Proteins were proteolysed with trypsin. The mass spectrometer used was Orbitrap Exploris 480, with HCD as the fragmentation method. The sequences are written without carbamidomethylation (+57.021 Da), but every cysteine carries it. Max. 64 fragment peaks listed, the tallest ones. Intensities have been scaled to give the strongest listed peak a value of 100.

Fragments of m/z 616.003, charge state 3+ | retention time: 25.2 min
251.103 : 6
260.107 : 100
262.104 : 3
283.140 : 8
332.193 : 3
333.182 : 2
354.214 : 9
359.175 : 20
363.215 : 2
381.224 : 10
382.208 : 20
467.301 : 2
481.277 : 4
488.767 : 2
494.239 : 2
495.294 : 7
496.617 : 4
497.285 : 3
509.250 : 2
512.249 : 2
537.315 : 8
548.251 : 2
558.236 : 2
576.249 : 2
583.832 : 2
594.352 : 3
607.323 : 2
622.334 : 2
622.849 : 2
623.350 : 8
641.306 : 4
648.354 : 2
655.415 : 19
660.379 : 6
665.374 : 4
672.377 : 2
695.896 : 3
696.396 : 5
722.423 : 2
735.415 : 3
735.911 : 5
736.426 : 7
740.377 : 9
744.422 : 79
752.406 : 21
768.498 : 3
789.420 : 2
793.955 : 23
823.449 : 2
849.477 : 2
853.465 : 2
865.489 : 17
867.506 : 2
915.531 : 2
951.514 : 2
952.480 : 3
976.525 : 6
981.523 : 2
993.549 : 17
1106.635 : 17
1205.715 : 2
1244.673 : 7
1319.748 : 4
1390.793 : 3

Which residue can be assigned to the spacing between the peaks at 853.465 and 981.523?
That is a gap of 128.058, so it matches glutamine (Q) (residue mass 128.059).

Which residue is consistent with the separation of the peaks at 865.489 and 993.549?
Spacing 128.060 -> glutamine (Q), residue mass 128.059.

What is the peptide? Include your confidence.
1. MQVPAGGVIQLSQGVHPK - 99%

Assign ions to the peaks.
y(3) +HPK 381.224
y(5) +GV 537.315
y(6) +Q 665.374
y(7) +S 752.406
y(8) +L 865.489
y(9) +Q 993.549
y(10) +I 1106.635
y(13) +GGV 1319.748
y(13)^2+ 660.379
y(14) +A 1390.793
y(14)^2+ 695.896
y(15)^2+ +P 744.422
y(15)^3+ 496.617
y(16)^2+ +V 793.955
b(2) +MQ 260.107
b(3) +V 359.175
b(7) 641.306
b(8) +V 740.377
b(9) +I 853.465
b(10) +Q 981.523
y(3)-H2O 363.215
y(6)-NH3 648.354
y(9)-NH3 976.525
y(9)-NH3^2+ 488.767
y(11)-H2O^2+ 594.352
y(12)-NH3^2+ 623.350
y(15)-H2O^2+ 735.415
y(15)-NH3^2+ 735.911
y(17)-NH3^2+ 849.477
b(5)-H2O 509.250
internal PAGG 283.140
internal PAGGV 382.208
internal PAGGVI 495.294
y(14)^2+ M+1 696.396